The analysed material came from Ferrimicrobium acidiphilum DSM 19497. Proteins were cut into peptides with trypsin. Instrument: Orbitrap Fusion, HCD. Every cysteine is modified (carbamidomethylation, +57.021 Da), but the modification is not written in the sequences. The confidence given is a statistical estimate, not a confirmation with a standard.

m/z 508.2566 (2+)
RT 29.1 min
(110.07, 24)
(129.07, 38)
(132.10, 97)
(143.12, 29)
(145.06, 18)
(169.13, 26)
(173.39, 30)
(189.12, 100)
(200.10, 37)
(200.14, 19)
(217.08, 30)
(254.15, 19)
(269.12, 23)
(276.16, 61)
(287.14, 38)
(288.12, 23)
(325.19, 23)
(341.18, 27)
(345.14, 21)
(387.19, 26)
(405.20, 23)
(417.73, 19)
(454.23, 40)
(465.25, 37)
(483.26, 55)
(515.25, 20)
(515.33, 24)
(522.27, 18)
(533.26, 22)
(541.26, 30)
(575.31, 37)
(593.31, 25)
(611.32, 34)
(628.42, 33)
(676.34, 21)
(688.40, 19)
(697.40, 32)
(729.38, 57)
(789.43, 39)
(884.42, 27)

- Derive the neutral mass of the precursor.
  From (m/z − 1.00728) × 2 we get 1014.499 Da.

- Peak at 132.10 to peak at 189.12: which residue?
  The difference is 57.02, which corresponds to glycine (G), residue mass 57.02.

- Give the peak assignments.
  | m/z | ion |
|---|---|
| 132.10 | y1 +L |
| 189.12 | y2 +G |
| 276.16 | y3 +S |
| 405.20 | y4 +E |
| 533.26 | y6 +GA |
| 729.38 | y8 +PV |
| 129.07 | b2 +AG |
| 200.10 | b3 +A |
| 287.14 | b4 +S |
| 483.26 | b6 +PV |
| 611.32 | b8 +GA |
| 884.42 | b11 +ESG |
| 387.19 | y4-H2O |
| 515.25 | y6-H2O |
| 269.12 | b4-H2O |
| 465.25 | b6-H2O |
| 522.27 | b7-H2O |
| 593.31 | b8-H2O |
| 145.06 | internal SG |
| 217.08 | internal ES |
| 254.15 | internal PVG |
| 288.12 | internal AES |
| 325.19 | internal PVGA |
| 341.18 | internal SPVG |
| 345.14 | internal GAES |
| 454.23 | internal PVGAE |
| 541.26 | internal PVGAES |

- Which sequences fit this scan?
  AGASPVGAESGL (99%)